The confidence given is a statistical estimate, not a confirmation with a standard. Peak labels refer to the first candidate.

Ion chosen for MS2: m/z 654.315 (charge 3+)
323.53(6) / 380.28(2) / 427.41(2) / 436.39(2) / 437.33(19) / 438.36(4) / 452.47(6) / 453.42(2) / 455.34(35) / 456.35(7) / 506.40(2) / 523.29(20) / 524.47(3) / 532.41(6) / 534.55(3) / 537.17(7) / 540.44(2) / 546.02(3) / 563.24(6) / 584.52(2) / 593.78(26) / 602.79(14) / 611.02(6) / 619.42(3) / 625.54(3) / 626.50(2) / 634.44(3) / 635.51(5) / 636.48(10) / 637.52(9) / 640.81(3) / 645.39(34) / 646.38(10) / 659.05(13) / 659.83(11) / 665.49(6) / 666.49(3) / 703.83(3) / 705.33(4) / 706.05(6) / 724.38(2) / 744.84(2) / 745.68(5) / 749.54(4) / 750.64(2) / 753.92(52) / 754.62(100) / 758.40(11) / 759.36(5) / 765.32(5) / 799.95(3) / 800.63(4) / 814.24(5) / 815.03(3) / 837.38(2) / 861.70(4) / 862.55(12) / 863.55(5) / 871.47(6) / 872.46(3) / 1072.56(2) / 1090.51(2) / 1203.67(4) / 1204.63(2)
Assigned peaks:
ion	m/z
y5	645.39
y6 +L	758.40
y7 +L	871.47
y14^2	753.92
y16^2 +NT	861.70
b4	455.34
b6 +PI	665.49
b8 +GD	837.38
b11 +GPV	1090.51
b12 +L	1203.67
b12^2	602.79
b13^2 +L	659.05
b4-H2O	437.33
b4 M+1	456.35
y5 M+1	646.38
b6 M+1	666.49
y6 M+1	759.36
y7 M+1	872.46
b12 M+1	1204.63
Call: (-17.03)-QQNTPIGDGPVLLPDNHY - 99%
Molecular formula: C87H129N23O29
Theoretical neutral mass: 1959.9327 Da
Protein: Green fluorescent protein (GFP, P42212)
Residues: 183-200
Organism: Aequorea victoria
Precursor neutral mass: 1959.923 Da

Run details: The sample is from Homo sapiens. The sample: strain: MCF-10A; material: cells, GFP-CELF1 immunoprecipitate gel band; genotype: overexpression of GFP-tagged wild-type CELF1; extract: chymotrypsin digest. The proteins underwent chymotrypsin digestion. The fragmentation method was CID, and the measurements were made on Orbitrap Fusion Lumos. Fragments were measured at unit resolution, so match them within 0.5 m/z.